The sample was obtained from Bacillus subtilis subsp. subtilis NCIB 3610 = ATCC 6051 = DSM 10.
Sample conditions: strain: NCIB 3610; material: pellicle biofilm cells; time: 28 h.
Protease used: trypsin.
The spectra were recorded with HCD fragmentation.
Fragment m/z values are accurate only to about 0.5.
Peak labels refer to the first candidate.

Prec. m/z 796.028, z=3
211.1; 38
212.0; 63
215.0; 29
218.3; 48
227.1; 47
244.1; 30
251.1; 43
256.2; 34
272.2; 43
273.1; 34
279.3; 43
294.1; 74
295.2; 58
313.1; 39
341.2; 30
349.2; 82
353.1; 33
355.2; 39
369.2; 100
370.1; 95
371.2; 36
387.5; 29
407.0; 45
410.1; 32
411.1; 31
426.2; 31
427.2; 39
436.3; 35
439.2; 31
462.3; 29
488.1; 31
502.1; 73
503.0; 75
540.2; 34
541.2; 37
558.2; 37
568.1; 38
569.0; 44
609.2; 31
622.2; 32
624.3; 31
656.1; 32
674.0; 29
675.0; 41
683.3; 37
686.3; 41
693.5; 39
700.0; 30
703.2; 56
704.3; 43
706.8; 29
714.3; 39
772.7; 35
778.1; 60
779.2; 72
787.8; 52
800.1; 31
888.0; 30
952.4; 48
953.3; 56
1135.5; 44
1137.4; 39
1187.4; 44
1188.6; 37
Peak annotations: y2 +AK 218.3; y3 +M 349.2; y4 +I 462.3; y7 +DMA 779.2; y11 1187.4; y14 2+ +GHY 772.7; y17 2+ +TEE 952.4; b2 +NP 212.0; b3 +T 313.1; y11 M+1 1188.6
Sequence: NPTGLTEEGHYSSAYDMAIMAK
Reliability: probable, 90%
Also possible: none close
Modified residues: none; Formula: C102H156N26O36S2; Monoisotopic mass: 2385.0617 Da; Intensity explained: 18%; Cleavages seen: 9 of 21; Protein's organism: Bacillus subtilis; Observed mass: 2385.062 Da